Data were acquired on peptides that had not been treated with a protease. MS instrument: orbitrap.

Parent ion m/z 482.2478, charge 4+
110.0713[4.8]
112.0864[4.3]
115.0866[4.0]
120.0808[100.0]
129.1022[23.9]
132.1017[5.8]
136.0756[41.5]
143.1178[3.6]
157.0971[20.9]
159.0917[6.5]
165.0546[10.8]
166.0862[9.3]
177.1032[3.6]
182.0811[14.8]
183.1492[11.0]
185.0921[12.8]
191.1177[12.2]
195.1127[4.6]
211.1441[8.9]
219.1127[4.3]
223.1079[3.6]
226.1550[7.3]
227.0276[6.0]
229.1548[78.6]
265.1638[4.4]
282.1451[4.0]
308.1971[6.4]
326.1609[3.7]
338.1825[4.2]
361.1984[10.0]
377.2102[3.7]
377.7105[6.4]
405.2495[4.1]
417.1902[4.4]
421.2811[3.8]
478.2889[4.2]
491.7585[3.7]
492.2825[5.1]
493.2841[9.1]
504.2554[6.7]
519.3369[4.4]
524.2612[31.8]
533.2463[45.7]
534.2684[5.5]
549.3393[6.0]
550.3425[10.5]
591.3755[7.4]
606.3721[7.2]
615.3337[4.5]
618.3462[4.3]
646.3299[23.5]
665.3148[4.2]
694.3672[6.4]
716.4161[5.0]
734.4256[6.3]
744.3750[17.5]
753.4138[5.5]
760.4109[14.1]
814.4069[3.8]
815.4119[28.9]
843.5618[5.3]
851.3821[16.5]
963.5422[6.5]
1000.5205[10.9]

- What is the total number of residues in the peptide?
  15 residues in total.

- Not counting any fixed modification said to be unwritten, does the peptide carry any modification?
  No reportable modification.

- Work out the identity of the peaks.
  imm(F) at 120.0808, b4 at 533.2463, imm(Y) at 136.0756, y3 at 524.2612, b5 at 646.3299, y1 at 182.0811, b8 at 1000.5205, imm(W) at 159.0917, y5 at 694.3672, imm(R-17) at 112.0864, y2 at 338.1825, b8-18(2+) at 491.7585

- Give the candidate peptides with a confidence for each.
  - RNFDIPKEMTGIWRY (confident, 99%)

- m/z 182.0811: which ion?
  The signal at m/z 182.0811 is annotated y1: the last residue (Y), charge 1+.

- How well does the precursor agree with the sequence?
  The error is +0.2 ppm, given a calculated m/z of 482.2477.

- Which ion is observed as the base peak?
  At m/z 120.0808 the ion is imm(F), which denotes the immonium ion of phenylalanine.